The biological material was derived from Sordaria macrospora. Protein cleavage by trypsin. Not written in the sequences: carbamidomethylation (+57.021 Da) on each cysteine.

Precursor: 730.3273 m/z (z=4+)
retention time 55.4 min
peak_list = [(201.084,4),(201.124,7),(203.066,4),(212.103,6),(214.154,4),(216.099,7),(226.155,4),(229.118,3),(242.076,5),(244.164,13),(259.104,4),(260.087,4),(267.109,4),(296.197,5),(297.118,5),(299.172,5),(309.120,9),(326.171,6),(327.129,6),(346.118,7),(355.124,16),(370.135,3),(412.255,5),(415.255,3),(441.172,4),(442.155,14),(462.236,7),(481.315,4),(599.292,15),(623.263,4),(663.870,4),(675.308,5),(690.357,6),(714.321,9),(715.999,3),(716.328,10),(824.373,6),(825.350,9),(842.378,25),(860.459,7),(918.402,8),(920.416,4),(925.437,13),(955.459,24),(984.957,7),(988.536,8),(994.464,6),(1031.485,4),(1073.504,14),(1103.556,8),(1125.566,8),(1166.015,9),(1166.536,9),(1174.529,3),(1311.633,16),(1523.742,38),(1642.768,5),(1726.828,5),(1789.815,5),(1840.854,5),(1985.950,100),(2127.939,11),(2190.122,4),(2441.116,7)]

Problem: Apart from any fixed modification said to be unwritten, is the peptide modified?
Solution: None.

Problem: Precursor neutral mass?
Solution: 2917.280 Da, obtained as 4 × (m/z − 1.00728).

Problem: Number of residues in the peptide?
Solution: The peptide is 25 residues long.

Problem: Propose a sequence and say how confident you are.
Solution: EAGDSQGQCPVEHPDWGLIQDHWEK 0.99

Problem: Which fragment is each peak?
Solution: b2 201.084, VE-CO internal 201.124, DS internal 203.066, SQ internal 216.099, VE internal 229.118, GDS-H2O internal 242.076, GDS internal 260.087, EH internal 267.109, PVE internal 326.171, GQC internal 346.118, b4-H2O 355.124, GLIQ internal 412.255, b5-H2O 442.155, y3 462.236, y4 599.292, PVEHPD internal 675.308, y5 714.321, y17+++ 715.999, y6-H2O 824.373, y6-NH3 825.350, y6 842.378, y7 955.459, y16-NH3++ 984.957, y17++ 1073.504, y9 1125.566, y19++ 1166.015, y10 1311.633, y12 1523.742, y13-H2O 1642.768, y14 1789.815, y16 1985.950, y17-H2O 2127.939, y20-H2O 2441.116

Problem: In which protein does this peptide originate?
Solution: Swi5-domain-containing protein (SMACR_02724, A0A8S9A3B0), residues 202 to 226.